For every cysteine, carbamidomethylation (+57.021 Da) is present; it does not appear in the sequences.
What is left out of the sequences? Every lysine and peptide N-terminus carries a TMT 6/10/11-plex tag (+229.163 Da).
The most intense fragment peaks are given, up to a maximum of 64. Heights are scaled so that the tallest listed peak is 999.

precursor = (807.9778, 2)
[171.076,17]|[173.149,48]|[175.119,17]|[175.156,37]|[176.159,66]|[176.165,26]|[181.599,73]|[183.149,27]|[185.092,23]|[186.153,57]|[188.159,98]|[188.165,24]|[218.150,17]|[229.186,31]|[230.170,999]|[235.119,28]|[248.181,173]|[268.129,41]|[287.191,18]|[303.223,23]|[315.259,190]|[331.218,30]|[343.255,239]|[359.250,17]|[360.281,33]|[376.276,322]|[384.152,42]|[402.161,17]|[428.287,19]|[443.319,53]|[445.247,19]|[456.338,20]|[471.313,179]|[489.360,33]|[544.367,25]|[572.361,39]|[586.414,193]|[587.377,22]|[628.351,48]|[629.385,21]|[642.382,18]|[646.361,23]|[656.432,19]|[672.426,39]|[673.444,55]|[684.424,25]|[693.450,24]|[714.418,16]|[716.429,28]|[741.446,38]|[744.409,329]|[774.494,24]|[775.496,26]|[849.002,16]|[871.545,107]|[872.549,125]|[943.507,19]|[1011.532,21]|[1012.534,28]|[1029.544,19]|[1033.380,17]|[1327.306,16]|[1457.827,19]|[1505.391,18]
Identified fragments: 376.28 is y1, 489.36 is y2, 586.41 is y3, 673.44 is y4, 774.49 is y5, 871.55 is y6, 343.26 is b1, 471.31 is b2, 572.36 is b3, 629.39 is b4, 744.41 is b5, 1029.54 is b8, 359.25 is y1-NH3, 1011.53 is b8-H2O, 315.26 is a1, 443.32 is a2, 544.37 is a3, 185.09 is internal SP, 402.16 is internal QTGD, 230.17 is tag ion
Best candidate: LQTGDPTSPIK
Match probability: 0.99
Modifications: only the fixed ones
Theoretical neutral mass: 1613.9394 Da
Explained intensity: 65%
Protein: RCG42525 (Mtus2, A6K190)
Protein positions: 322-332
Species: Rattus norvegicus
Precursor neutral mass: 1613.941 Da
Order not shown by the fragments: none

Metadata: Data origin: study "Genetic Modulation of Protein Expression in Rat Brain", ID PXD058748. The sample under study is from Rattus norvegicus. Sample details: material: whole brain. Digested with trypsin. Measured on Orbitrap Fusion (HCD).